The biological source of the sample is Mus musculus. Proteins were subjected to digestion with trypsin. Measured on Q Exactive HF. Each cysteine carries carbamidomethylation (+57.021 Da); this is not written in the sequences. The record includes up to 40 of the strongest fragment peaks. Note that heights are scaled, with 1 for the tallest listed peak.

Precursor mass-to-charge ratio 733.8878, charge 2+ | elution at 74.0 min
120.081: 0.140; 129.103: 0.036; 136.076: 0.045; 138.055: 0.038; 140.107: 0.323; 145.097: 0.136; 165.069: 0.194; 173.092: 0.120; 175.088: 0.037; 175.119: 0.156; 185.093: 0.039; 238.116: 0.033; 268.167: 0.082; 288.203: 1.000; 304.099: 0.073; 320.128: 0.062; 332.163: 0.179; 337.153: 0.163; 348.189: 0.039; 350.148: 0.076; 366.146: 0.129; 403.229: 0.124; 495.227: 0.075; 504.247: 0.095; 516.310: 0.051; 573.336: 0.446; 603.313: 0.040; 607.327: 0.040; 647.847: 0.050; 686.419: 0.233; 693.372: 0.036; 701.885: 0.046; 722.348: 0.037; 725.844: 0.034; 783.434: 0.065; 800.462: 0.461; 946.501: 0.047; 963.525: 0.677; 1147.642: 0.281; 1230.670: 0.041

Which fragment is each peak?
m/z 136.076: Y immonium
m/z 145.097: a2
m/z 173.092: b2
m/z 175.119: y1
m/z 288.203: y2
m/z 320.128: b3
m/z 332.163: int. M(+15.99)K(+56.03)
m/z 348.189: int. K(+56.03)Y
m/z 403.229: y3
m/z 495.227: int. M(+15.99)K(+56.03)Y
m/z 504.247: b4
m/z 516.310: y4
m/z 573.336: y5
m/z 603.313: b5-CH4SO
m/z 647.847: y10++
m/z 686.419: y6
m/z 701.885: prec-CH4SO++
m/z 783.434: y7-NH3
m/z 800.462: y7
m/z 946.501: y8-NH3
m/z 963.525: y8
m/z 1147.642: y9

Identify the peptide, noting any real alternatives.
TAM(+15.99)K(+56.03)YNLGLDLR
Match probability: 0.90

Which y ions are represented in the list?
y1, y2, y3, y4, y5, y6, y7, y8, y9 and y10.

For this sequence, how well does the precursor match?
Compared with the calculated m/z (733.8872), the error amounts to +0.8 ppm.

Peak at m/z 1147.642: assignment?
m/z 1147.642: y9, the last 9 residues (KYNLGLDLR), charge 1+.